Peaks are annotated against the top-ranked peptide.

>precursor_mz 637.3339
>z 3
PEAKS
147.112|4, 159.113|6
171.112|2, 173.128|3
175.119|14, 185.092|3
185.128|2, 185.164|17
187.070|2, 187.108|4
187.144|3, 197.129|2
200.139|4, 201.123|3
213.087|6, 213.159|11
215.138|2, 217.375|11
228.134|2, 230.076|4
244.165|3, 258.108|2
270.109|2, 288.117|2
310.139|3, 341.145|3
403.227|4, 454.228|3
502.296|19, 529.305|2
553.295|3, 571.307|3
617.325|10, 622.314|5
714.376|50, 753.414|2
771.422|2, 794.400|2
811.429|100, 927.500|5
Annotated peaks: y(1) 175.119; y(3) 403.227; y(4) 502.296; y(5) 617.325; y(6) 714.376; y(7) 811.429; b(2) 213.159; b(6) 571.307; b(8) 771.422; y(7)-NH3 794.400; b(6)-H2O 553.295; b(8)-H2O 753.414; a(2) 185.164; internal-SV-CO 159.113; internal-LS-CO 173.128; internal-DP-CO 185.092; internal-LA 185.128; internal-GE 187.070; internal-SV 187.108; internal-TL-CO 187.144; internal-TL-H2O 197.129; internal-LS 201.123; internal-DP 213.087; internal-TL 215.138; internal-ND 230.076; internal-AGE 258.108; internal-GET-H2O 270.109; internal-GET 288.117; internal-DPP 310.139
Suggested sequence: VLAGETLSVNDPPDVLDR
Match confidence: confident, 99%
Share of listed intensity explained: 87% | Bond coverage: 9 of 17 | From protein: Interleukin enhancer-binding factor 3 (ILF3, Q12906) | Protein's organism: Homo sapiens | Measured neutral mass: 1908.980 Da | Order not fixed by the main ion series: V1-L2, A3-T6, L7-S8, V9-D11, L16-D17

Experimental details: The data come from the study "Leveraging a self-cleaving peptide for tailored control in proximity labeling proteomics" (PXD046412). Source species: Homo sapiens. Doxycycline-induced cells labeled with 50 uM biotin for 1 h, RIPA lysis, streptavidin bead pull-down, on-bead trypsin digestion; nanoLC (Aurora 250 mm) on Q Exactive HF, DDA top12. Conditions of this sample: material: cells; extract: streptavidin pull-down of biotinylated proteins. Cleaved with trypsin. Which instrument? Q Exactive HF. Fragment m/z values are singly charged equivalents where a charge could be assigned, and as recorded otherwise.